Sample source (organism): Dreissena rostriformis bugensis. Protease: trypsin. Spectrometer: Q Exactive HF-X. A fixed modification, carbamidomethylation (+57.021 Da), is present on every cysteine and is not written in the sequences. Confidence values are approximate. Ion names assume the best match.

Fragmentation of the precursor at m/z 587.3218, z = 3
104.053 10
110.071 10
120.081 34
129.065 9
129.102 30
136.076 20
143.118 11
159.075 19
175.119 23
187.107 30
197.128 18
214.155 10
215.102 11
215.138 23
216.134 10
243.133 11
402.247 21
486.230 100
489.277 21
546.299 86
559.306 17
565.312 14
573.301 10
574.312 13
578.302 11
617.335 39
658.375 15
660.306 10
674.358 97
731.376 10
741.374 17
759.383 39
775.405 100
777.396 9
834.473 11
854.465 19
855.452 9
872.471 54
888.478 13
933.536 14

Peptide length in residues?
It has 18 residues.

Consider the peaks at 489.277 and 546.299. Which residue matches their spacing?
The gap equals 57.022 and corresponds to glycine (G), which has a residue mass of 57.021.

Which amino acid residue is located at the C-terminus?
Arginine [R].

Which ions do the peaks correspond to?
175.119 (y_1 +R) | 402.247 (y_4 +GIG) | 489.277 (y_5 +S) | 546.299 (y_6 +G) | 617.335 (y_7 +A) | 674.358 (y_8 +G) | 775.405 (y_9 +T) | 215.102 (b_2 +DV) | 759.383 (b_7) | 872.471 (b_8 +L) | 741.374 (b_7-H2O) | 854.465 (b_8-H2O) | 855.452 (b_8-NH3) | 187.107 (a_2) | 129.065 (int. GA) | 159.075 (int. TG) | 197.128 (int. IT-H2O) | 215.138 (int. IT) | 216.134 (int. SK)

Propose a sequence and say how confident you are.
DVSKETVLITGAGSGIGR
Probability correct: 0.99
Competing matches: none

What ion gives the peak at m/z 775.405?
Ion: y_9. m/z: 775.405. Corresponds to the last 9 residues (TGAGSGIGR), charge 1+.

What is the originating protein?
Uncharacterized protein (DPMN_183158, A0A9D4DH12, Dreissena polymorpha), residues 40 to 57; the same sequence is also encoded elsewhere (other genes: 1).

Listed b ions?
b2, b7 and b8.

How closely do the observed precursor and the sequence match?
Expected m/z 587.3231; deviation -2.3 ppm.